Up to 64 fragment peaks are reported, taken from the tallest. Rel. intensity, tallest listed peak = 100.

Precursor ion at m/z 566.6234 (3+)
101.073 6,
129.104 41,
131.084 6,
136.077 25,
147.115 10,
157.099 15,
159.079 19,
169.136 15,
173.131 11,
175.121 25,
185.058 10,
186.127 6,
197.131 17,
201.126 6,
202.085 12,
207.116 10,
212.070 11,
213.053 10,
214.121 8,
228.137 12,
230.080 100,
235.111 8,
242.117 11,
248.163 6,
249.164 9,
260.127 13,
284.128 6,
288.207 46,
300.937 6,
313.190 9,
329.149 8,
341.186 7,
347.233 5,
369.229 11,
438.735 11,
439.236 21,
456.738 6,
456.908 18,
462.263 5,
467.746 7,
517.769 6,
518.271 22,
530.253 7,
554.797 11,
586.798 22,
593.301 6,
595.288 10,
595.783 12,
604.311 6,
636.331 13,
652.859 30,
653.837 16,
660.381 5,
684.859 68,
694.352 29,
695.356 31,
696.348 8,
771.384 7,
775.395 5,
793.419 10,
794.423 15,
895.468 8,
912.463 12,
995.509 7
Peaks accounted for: 175.121 y1 | 202.085 a2 | 212.070 b2-H2O | 213.053 b2-NH3 | 230.080 b2 | 329.149 b3 | 456.738 y7²⁺ | 456.908 y11³⁺ | 530.253 y8²⁺ | 554.797 y9-CH4SO²⁺ | 586.798 y9²⁺ | 636.331 y10²⁺ | 652.859 y11-CH4SO²⁺ | 660.381 y5 | 684.859 y11²⁺ | 695.356 b12-H2O²⁺ | 775.395 y6 | 912.463 y7 | 995.509 y8-CH4SO
Assignment: DNVPVIM(ox)HDEKLDR isolated at M+1
ID confidence: probable
Chemical formula: C71H117N21O25S
Calculated mass: 1695.8250 Da
Matched intensity: 42%
Bond coverage: 9 of 13
Measured neutral mass: 1696.848 Da (M+1 peak)
Residues whose order the peaks leave open: D1-N2, E10-D13

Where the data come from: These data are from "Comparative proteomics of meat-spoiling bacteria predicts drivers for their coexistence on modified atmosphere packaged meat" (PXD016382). Proteins were subjected to digestion with trypsin. Fragmentation: HCD; instrument: Q Exactive HF-X.